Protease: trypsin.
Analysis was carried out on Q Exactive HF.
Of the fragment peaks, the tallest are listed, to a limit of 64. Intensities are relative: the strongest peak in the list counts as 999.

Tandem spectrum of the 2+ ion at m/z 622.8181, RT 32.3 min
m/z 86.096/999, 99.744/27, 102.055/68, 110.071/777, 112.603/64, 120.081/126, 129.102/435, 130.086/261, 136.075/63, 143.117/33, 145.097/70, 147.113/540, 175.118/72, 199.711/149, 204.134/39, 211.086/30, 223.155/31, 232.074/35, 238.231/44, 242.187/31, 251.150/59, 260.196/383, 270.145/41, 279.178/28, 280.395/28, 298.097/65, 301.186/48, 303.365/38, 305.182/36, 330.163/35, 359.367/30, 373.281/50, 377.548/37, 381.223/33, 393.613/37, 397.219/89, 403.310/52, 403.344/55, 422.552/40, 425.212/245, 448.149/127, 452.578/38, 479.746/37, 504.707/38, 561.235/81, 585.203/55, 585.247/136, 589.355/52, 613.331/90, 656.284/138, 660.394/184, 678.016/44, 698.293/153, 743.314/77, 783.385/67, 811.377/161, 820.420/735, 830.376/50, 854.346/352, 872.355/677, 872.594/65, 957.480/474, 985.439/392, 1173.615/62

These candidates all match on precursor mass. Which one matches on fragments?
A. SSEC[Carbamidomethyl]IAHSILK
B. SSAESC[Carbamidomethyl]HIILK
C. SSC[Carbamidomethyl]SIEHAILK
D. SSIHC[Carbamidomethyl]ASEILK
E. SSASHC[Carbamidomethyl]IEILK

Best fit: D
Matches among the b and y ions: 5 for A, 5 for B, 5 for C, 13 for D and 6 for E.

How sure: 0.99
Explained peaks:
Imm-L/I: 86.096
Imm-E: 102.055
Imm-H: 110.071
y1-H2O+: 129.102
y1-NH3+: 130.086
y1+: 147.113
IH-CO internal: 223.155
C[Carbamidomethyl]A internal: 232.074
y2-H2O+: 242.187
IH internal: 251.150
y2+: 260.196
b3-H2O+: 270.145
HC[Carbamidomethyl] internal: 298.097
SEI internal: 330.163
y3+: 373.281
a4+: 397.219
b4+: 425.212
C[Carbamidomethyl]ASE internal: 448.149
b5+: 585.247
y5+: 589.355
b6+: 656.284
y6+: 660.394
b7+: 743.314
y7+: 820.420
b8-H2O+: 854.346
b8+: 872.355
y8+: 957.480
b9+: 985.439